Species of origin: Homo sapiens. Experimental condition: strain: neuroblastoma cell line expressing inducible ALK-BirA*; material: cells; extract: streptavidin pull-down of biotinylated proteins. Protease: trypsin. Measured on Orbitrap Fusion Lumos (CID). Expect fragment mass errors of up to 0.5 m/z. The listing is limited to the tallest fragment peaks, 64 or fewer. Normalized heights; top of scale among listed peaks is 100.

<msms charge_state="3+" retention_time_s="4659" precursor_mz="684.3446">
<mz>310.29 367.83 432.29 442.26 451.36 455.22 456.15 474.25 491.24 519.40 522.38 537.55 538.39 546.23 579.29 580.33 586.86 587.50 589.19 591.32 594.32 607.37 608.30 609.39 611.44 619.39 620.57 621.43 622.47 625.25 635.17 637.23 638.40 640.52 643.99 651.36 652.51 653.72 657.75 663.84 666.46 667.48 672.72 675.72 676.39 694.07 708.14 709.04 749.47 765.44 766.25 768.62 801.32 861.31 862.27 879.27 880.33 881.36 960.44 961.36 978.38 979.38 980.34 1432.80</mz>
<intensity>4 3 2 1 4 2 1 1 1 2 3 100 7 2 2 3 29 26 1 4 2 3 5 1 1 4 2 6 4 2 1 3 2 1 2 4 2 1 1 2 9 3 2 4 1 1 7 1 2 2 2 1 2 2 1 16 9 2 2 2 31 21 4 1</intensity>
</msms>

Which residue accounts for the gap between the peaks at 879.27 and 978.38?
Gap: 99.11 | Match: valine (V) | Residue mass: 99.07

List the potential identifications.
SDDDGFEIVPIEDPAK(+304.21)
Confidence: 0.99

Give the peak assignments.
310.29,y3++
367.83,y4++
432.29,y5++
451.36,y1+
522.38,y2+
537.55,y7++
586.86,y8++
619.39,y3+
620.57,y3+ 13C
637.23,b6+
861.31,b8-H2O+
862.27,b8-H2O+ 13C
879.27,b8+
880.33,b8+ 13C
978.38,b9+
979.38,b9+ 13C

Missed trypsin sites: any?
No, none.

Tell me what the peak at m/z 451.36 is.
m/z: 451.36 | Ion: y1+ | Description: the last residue (K), charge 1+

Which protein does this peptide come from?
pre-rRNA 2'-O-ribose RNA methyltransferase FTSJ3 (FTSJ3, Q8IY81), residues 644 to 659.

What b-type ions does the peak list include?
b6, b8 and b9.